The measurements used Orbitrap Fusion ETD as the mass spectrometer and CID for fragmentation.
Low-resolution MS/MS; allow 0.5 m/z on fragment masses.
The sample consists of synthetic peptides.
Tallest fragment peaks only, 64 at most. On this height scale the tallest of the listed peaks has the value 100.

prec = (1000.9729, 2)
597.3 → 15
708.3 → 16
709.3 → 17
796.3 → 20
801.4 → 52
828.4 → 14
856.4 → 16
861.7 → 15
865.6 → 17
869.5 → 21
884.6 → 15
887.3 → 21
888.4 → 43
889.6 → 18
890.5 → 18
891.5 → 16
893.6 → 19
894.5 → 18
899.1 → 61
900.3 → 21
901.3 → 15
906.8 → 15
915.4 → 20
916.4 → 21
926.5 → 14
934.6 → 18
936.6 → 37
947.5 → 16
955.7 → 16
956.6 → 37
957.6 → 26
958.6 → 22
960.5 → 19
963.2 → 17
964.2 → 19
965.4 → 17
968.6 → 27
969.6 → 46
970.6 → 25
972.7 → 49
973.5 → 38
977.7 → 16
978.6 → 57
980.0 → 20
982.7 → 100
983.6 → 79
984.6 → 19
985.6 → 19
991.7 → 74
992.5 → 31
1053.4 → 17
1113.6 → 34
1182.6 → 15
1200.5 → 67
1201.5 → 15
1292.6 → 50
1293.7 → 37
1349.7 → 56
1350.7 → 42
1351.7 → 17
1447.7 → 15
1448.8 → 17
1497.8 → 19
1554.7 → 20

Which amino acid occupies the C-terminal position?
W, that is, tryptophan.

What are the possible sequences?
DYFGLLFQESPEQKNW (0.99)

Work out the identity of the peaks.
709.3 b6
801.4 y6
828.4 a7
856.4 b7
888.4 y7
889.6 y7+i
899.1 b15(2+)
991.7 parent-18(2+)
1113.6 b9
1182.6 b10-18
1200.5 b10
1201.5 b10+i
1292.6 y10
1293.7 y10+i
1554.7 b13